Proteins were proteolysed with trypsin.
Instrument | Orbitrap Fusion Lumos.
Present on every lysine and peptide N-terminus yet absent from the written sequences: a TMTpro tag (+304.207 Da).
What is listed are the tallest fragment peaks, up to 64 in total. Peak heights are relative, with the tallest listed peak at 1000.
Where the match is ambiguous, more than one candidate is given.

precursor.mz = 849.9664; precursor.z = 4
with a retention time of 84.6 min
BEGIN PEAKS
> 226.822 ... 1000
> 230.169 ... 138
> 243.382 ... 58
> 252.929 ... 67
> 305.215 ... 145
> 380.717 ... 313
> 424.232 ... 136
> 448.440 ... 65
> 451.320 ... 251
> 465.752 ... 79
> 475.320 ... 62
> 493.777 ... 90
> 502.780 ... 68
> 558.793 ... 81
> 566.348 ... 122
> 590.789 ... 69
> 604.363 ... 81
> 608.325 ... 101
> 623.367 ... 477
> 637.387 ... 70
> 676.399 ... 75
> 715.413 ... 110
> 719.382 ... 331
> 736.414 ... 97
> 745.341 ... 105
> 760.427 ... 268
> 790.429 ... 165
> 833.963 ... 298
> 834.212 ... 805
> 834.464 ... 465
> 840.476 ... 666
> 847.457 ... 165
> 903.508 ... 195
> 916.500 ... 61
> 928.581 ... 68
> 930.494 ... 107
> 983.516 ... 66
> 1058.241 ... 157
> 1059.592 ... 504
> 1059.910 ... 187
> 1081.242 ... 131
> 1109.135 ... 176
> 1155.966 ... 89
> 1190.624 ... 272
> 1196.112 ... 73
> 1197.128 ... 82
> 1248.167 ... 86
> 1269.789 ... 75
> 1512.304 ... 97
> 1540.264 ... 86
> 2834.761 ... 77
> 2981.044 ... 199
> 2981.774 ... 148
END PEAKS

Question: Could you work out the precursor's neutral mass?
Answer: Multiplying (m/z − 1.00728) by 4 gives a neutral mass of 3395.836 Da.

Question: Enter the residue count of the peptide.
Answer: 23 residues.

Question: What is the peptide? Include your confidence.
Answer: GIEDALTADGKPLLDVWM[Oxidation]SHGDK (confidence 99%)

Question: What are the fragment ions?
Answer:
305.215 intact tag
380.717 y4^2
424.232 y5^2
451.320 y1
475.320 b2
558.793 y7-CH4SO^2
566.348 y2
590.789 y7^2
604.363 b3
623.367 y3
676.399 internal ADGK
719.382 b4
736.414 y14^3
760.427 y4
790.429 b5
833.963 parent-CH4SO^4
834.212 parent-CH4SO^4 13C
834.464 parent-CH4SO^4 13C2
840.476 b11^2
847.457 y5
903.508 b6
930.494 y6-CH4SO
1059.592 b15^2
1109.135 b16^2
1190.624 b9
1197.128 y16^2